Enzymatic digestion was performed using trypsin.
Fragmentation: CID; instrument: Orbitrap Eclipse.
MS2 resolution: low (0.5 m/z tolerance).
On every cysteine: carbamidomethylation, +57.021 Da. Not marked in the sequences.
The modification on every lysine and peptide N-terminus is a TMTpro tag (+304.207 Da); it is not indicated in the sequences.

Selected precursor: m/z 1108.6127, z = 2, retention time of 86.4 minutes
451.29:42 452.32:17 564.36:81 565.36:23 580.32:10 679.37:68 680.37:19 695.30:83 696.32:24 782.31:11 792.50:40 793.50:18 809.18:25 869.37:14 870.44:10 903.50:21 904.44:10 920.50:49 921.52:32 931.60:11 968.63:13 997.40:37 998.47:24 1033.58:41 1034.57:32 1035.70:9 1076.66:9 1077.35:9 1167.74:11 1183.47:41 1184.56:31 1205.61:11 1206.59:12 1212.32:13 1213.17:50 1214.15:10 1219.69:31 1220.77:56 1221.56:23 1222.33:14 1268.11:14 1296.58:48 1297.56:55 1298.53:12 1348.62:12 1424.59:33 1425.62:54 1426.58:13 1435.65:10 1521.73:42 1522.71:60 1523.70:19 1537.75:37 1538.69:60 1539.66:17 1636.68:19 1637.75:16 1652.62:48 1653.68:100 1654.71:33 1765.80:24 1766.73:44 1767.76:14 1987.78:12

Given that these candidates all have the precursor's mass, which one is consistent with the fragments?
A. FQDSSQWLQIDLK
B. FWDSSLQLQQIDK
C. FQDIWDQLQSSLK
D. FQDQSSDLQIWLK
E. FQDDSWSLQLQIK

Candidate A, FQDSSQWLQIDLK. The b and y ion matches total 21 for A, 5 for B, 10 for C, 11 for D and 9 for E.

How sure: 99%
Peak labels: 451.29 = y1, 564.36 = y2, 679.37 = y3, 792.50 = y4, 920.50 = y5, 1033.58 = y6, 1219.69 = y7, 1521.73 = y10, 1636.68 = y11, 580.32 = b2, 695.30 = b3, 782.31 = b4, 869.37 = b5, 997.40 = b6, 1183.47 = b7, 1296.58 = b8, 1424.59 = b9, 1537.75 = b10, 1652.62 = b11, 1765.80 = b12, 903.50 = y5-NH3, 565.36 = y2 M+1, 680.37 = y3 M+1, 696.32 = b3 M+1, 793.50 = y4 M+1, 870.44 = b5 M+1, 904.44 = y5-NH3 M+1, 921.52 = y5 M+1, 998.47 = b6 M+1, 1034.57 = y6 M+1, 1184.56 = b7 M+1, 1637.75 = y11 M+1